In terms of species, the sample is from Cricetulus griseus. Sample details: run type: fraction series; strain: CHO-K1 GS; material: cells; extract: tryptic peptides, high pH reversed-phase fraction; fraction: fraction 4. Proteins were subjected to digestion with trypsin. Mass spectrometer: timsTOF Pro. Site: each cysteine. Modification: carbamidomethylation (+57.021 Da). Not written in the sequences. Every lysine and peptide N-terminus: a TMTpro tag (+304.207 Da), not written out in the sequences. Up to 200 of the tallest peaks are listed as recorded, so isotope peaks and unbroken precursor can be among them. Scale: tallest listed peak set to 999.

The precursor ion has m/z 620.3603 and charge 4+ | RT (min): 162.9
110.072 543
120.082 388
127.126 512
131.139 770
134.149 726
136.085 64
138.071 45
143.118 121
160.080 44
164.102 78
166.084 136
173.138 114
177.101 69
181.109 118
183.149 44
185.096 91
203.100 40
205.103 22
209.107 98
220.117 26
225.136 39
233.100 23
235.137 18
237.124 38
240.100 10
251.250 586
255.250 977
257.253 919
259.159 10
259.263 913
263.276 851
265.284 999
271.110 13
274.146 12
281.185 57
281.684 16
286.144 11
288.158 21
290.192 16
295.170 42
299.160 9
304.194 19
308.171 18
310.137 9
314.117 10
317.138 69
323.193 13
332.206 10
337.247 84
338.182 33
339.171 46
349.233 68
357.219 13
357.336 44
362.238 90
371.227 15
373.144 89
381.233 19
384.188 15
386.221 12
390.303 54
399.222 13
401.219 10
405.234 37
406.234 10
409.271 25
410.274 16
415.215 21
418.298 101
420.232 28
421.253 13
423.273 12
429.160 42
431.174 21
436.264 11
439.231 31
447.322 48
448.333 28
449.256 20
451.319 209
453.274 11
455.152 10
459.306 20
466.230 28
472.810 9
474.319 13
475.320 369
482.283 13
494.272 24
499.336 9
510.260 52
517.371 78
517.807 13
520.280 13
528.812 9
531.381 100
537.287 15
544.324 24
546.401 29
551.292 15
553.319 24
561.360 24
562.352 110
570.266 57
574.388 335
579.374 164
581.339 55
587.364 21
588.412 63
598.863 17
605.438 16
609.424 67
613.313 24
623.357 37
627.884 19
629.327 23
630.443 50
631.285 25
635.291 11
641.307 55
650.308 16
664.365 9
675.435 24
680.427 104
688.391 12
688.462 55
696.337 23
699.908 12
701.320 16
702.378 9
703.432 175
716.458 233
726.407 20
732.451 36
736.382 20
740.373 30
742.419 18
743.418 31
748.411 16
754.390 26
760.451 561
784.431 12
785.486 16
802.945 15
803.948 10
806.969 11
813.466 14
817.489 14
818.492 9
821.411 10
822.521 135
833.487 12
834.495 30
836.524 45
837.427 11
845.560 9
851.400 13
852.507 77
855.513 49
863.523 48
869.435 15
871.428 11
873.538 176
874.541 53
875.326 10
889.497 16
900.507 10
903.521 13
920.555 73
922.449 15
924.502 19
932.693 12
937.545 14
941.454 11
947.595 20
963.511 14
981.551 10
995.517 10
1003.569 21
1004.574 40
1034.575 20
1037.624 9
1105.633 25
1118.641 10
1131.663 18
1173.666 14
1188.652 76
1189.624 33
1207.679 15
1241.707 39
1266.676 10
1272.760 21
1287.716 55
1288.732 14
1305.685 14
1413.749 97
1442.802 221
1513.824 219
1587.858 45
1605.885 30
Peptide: GIVEGLMTTVHAITATQK
Certainty: 99%
Modified residues: only the fixed ones
Chemical formula: C97[13C]14H190N24[15N]4O32S
Matched intensity: 36%
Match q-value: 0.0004
Residues the ladder does not order: V10-H11, T14-A15
Interpreted peaks:
- y1, 451.319
- y2, 579.374
- y2²⁺, 290.192
- y3, 680.427
- y5, 852.507
- y9, 1272.760
- y12, 1605.885
- b1, 362.238
- b2, 475.320
- b3, 574.388
- b4, 703.432
- b5, 760.451
- b6, 873.538
- b7, 1004.574
- b8, 1105.633
- b11, 1442.802
- b12, 1513.824
- y2-NH3, 562.352
- y3-NH3²⁺, 332.206
- y5-H2O, 834.495
- y6-H2O, 947.595
- y9-H2O²⁺, 627.884
- b6-H2O, 855.513
- b9-H2O, 1188.652
- b10-H2O, 1287.716
- b12-H2O²⁺, 748.411
- a2, 447.322
- a3, 546.401
- a4, 675.435
- int(VHA), 308.171
- int(TVH), 338.182
- int(IVEG), 399.222
- int(VHAI), 421.253
- int(TTVH), 439.231
- imm(H), 110.072
- reporter, 127.126
- reporter, 131.139
- reporter, 134.149
- b6 M+1, 874.541